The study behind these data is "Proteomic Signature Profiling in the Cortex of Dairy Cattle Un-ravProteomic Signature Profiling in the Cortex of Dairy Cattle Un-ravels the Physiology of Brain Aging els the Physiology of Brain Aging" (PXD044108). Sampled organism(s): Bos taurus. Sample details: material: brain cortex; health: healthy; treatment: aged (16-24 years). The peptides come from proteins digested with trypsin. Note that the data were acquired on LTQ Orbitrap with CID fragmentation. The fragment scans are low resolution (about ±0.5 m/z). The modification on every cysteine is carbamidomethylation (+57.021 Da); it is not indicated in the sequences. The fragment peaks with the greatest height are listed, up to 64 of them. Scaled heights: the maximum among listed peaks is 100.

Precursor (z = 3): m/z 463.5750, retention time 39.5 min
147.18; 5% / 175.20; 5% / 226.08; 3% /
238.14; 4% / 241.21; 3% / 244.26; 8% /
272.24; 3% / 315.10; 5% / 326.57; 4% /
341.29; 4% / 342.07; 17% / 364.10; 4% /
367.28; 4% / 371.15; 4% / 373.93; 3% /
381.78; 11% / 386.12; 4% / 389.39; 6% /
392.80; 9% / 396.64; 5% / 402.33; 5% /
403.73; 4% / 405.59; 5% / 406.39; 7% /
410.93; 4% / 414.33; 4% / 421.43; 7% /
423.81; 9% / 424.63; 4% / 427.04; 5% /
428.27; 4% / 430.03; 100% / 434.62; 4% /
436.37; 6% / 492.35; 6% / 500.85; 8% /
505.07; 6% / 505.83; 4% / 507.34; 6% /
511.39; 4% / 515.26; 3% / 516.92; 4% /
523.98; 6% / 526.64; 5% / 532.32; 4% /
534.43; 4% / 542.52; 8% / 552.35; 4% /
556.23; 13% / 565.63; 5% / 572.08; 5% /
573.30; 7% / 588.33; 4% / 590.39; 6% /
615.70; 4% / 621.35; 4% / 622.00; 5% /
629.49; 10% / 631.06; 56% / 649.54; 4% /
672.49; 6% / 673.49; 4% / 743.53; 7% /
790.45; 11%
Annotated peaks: y1 at 147.18, y2 at 244.26, y4 at 414.33, y6 at 672.49, y7 at 743.53, y9²⁺ at 500.85, y11²⁺ at 631.06, b3 at 389.39, b7²⁺ at 423.81, b5-NH3 at 629.49
Best match: KMEEKAEEVAPK
Reliability: high
Mods: none; Chemical formula: C59H101N15O21S; Bonds covered: 8 of 11; Protein: Neurofilament medium polypeptide (NEFM, O77788); Protein positions: 592-603; Organism: Bos taurus; Measured neutral mass: 1387.703 Da; Order not fixed by the main ion series: M2-E3, E4-K5, V9-A10